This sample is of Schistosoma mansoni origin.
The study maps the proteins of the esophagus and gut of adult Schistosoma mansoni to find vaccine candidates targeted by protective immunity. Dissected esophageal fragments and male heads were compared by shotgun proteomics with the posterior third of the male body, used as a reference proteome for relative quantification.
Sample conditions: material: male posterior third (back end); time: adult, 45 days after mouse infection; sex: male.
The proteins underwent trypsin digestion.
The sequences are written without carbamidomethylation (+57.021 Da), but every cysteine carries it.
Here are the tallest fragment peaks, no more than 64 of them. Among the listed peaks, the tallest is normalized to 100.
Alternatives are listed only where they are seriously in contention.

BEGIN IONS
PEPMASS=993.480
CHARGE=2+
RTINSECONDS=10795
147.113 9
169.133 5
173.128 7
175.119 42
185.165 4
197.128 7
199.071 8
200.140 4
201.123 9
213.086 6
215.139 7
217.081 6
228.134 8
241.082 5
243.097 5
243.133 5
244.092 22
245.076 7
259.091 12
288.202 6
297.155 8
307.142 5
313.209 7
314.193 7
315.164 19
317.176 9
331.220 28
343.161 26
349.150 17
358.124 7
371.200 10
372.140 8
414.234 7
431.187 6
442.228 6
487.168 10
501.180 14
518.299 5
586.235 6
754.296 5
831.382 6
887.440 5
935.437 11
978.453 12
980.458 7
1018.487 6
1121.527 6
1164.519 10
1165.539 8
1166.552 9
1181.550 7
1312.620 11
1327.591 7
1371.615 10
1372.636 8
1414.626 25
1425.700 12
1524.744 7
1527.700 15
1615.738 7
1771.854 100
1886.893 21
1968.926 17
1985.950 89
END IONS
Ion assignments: 173.13 (internal-IS-CO), 175.12 (y1), 201.12 (internal-IS), 215.14 (internal-EL-CO), 228.13 (internal-GAV), 243.13 (internal-EL), 244.09 (internal-N(+0.98)GA), 313.21 (y2-H2O), 314.19 (y2-NH3), 315.16 (a4), 331.22 (y2), 343.16 (b4), 414.23 (a5), 442.23 (b5), 831.38 (y6-NH3), 935.44 (y15-NH3 2+), 978.45 (y7-NH3), 1121.53 (b10-NH3), 1164.52 (y8-NH3), 1181.55 (y8), 1327.59 (y9-NH3), 1414.63 (y10-NH3), 1527.70 (y11-NH3), 1771.85 (y14), 1886.89 (y15), 1985.95 (parent)
Top hit: VN(+0.98)GAVISYWFCELDRR
Reliability: highly likely
Modifications: deamidation on N2; Chemical formula: C89H132N24O26S; Theoretical neutral mass: 1984.9465 Da; Bond coverage: 7 of 15; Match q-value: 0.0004; From protein: SPARC_Ca_bdg domain-containing protein (A0A3Q0KSU7); Protein positions: 185-200; Observed mass: 1984.945 Da